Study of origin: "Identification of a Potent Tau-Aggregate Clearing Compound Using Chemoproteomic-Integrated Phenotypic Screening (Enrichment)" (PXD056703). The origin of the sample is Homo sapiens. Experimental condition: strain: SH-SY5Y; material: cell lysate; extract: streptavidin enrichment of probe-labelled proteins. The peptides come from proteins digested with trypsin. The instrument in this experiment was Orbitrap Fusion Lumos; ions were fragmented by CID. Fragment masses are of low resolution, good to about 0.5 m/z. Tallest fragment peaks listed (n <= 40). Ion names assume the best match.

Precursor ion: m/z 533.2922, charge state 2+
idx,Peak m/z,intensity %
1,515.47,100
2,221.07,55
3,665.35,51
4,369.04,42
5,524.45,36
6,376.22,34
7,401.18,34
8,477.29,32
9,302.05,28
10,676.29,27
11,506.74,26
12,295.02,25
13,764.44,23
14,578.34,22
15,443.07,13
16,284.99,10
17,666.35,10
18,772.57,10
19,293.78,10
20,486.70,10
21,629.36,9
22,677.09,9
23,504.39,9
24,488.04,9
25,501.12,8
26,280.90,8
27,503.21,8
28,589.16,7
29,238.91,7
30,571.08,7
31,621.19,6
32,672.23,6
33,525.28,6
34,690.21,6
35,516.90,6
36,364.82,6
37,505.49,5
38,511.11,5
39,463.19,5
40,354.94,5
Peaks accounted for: 302.05 b2 | 376.22 y1 | 401.18 b3 | 477.29 y2 | 488.04 b4 | 524.45 precursor-H2O(2+) | 571.08 b5-H2O | 578.34 y3 | 589.16 b5 | 665.35 y4 | 666.35 y4 M+1 | 672.23 b6-H2O | 690.21 b6 | 764.44 y5
Best match: WDVSTTK[+229.1629] [99%]
Modifications: a TMT 6/10/11-plex tag on K7; Monoisotopic mass: 1064.5705 Da; Mass error: -0.6 ppm; Matched intensity: 41%; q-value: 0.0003; Species: Homo sapiens